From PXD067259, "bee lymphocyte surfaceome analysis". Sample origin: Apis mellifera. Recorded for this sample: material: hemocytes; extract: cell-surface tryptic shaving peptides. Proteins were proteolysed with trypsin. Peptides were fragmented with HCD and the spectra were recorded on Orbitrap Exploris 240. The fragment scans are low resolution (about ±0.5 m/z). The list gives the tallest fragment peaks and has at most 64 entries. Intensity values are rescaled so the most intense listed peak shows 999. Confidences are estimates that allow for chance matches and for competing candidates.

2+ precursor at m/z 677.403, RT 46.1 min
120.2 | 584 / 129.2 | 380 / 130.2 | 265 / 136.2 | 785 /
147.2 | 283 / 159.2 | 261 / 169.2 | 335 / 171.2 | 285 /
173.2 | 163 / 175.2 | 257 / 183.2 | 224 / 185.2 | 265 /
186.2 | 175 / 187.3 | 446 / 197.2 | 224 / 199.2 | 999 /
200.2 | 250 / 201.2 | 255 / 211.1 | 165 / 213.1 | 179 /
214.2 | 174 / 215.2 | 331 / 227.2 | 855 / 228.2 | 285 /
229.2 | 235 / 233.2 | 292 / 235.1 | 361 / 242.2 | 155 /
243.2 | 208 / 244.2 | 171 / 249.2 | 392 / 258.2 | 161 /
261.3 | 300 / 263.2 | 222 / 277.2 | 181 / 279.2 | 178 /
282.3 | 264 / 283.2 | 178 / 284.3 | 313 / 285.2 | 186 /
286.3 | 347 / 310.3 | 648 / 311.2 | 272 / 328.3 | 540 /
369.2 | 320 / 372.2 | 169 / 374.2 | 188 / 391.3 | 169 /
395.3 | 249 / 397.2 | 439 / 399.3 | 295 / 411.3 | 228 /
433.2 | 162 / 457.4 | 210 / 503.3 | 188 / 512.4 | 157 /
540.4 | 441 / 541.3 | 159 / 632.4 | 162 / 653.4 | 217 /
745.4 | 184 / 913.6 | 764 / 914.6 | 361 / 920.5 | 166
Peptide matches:
  ILTLPALEEINK (confidence 0.99)
PTMs: none
Calculated mass: 1352.7915 Da
Share of listed intensity explained: 33%
Cleavages seen: 9 of 11
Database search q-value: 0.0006
Organism: Apis mellifera
Cleavage: one end was not made by the enzyme
Residues whose order the peaks leave open: P5-A6
Peaks accounted for: y1 +K = 147.2; y2 +N = 261.3; y3 +I = 374.2; y4 +E = 503.3; y5 +E = 632.4; y6 +L = 745.4; y8 +PA = 913.6; y8++ = 457.4; b2 +IL = 227.2; b3 +T = 328.3; y1-H2O = 129.2; y2-H2O = 243.2; b3-H2O = 310.3; a2 = 199.2; y8 iso1 = 914.6